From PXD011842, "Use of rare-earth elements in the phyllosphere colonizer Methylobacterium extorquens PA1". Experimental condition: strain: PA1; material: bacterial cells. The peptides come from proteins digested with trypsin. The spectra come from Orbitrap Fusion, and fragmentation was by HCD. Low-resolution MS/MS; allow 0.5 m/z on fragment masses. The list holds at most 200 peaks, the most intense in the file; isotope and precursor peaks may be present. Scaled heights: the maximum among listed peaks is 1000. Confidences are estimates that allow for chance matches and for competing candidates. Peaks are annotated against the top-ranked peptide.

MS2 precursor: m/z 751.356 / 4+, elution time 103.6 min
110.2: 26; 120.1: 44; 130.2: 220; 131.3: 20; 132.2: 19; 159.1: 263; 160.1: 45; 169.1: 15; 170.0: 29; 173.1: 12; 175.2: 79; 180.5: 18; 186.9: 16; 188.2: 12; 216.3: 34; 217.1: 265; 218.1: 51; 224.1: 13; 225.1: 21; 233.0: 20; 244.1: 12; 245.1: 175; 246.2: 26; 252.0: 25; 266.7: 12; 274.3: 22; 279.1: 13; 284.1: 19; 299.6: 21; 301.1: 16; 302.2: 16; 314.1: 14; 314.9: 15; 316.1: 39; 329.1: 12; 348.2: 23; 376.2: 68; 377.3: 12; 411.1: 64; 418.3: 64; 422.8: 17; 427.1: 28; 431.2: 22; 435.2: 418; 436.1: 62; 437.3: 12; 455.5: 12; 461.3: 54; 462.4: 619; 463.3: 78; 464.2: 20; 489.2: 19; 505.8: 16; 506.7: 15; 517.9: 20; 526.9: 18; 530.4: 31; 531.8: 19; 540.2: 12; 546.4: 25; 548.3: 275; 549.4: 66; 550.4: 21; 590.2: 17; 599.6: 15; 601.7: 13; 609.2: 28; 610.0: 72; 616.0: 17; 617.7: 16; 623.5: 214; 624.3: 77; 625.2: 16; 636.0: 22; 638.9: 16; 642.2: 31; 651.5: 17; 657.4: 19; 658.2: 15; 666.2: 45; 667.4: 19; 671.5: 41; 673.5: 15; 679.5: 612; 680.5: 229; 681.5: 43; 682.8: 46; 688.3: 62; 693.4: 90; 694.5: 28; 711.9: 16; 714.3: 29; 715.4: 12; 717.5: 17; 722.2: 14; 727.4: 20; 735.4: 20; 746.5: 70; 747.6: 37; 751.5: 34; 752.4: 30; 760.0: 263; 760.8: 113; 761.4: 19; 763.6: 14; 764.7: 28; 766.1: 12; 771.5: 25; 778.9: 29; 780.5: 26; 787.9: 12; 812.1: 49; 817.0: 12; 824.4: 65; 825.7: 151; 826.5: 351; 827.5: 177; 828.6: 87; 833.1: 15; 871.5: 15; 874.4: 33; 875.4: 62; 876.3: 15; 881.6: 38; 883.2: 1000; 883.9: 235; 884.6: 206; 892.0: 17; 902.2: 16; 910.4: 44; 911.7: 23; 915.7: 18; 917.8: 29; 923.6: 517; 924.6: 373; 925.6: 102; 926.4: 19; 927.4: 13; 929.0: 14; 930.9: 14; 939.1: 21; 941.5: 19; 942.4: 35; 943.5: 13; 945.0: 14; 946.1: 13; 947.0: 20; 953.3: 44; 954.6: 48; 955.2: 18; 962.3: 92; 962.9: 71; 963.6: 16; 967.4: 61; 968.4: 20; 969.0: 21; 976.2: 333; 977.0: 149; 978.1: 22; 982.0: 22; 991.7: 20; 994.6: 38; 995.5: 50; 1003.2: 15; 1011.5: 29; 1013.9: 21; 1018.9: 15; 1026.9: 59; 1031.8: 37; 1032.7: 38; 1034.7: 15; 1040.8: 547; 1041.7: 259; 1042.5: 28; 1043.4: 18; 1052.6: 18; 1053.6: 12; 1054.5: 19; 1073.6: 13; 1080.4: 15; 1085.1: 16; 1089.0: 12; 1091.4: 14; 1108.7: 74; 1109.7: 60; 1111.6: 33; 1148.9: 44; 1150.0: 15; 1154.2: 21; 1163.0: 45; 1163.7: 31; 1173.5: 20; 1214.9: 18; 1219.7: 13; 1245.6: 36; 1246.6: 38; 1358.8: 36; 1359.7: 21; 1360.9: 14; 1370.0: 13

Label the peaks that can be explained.
imm H 110.2, imm F 120.1, imm W 159.1, y1 175.2, y3 435.2, y3+i 436.1, y7^2 462.4, b4 546.4, y4 548.3, y4+i 549.4, b10^2 623.5, y5 679.5, y5+i 680.5, b5 693.4, b5+i 694.5, b12^2 760.0, b6 824.4, b13^2 825.7, y6 826.5, y6+i 827.5, b7 881.6, b14^2 883.2, y7 923.6, y7+i 924.6, b15^2 976.2, b8 994.6, b16^2 1040.8, b9 1108.7, b9+i 1109.7, b10 1245.6, b11 1358.8, b11+i 1359.7

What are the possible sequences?
RELFFMGINHIC[Carbamidomethyl]MDWEPFMLPYR
ID confidence: very high, 99%
Could also be: nothing close

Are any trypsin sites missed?
Missed sites: 1, after R1.

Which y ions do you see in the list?
y1, y3, y4, y5, y6 and y7.

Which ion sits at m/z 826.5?
That peak, m/z 826.5, is y6: the last 6 residues (FMLPYR), charge 1+.